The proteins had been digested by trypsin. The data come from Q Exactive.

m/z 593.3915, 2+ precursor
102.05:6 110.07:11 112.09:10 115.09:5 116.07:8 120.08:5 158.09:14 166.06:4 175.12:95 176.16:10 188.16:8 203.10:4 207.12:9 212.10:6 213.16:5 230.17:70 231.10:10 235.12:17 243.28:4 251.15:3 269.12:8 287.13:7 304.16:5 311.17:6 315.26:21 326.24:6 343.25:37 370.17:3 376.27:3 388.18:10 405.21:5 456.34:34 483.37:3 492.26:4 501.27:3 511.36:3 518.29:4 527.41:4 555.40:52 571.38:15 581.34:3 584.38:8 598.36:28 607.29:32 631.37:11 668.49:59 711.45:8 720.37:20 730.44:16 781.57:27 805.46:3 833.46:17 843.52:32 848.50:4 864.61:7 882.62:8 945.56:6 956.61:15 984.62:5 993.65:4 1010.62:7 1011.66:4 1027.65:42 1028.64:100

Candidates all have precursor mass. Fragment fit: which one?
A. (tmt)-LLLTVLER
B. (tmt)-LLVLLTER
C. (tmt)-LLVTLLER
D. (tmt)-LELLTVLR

B. In terms of matched b and y ions, the counts are 8 for A, 14 for B, 10 for C and 4 for D.

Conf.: 0.99
Interpreted peaks: 175.12 y1; 304.16 y2; 405.21 y3; 518.29 y4; 631.37 y5; 730.44 y6; 843.52 y7; 343.25 b1; 456.34 b2; 555.40 b3; 668.49 b4; 781.57 b5; 882.62 b6; 1011.66 b7; 158.09 y1-NH3; 287.13 y2-NH3; 388.18 y3-NH3; 501.27 y4-NH3; 864.61 b6-H2O; 993.65 b7-H2O; 315.26 a1; 527.41 a3; 584.38 precursor-H2O 2+; 203.10 internal TE-CO; 213.16 internal LV; 231.10 internal TE; 326.24 internal LVL; 102.05 imm E; 112.09 imm R-NH3; 230.17 tag ion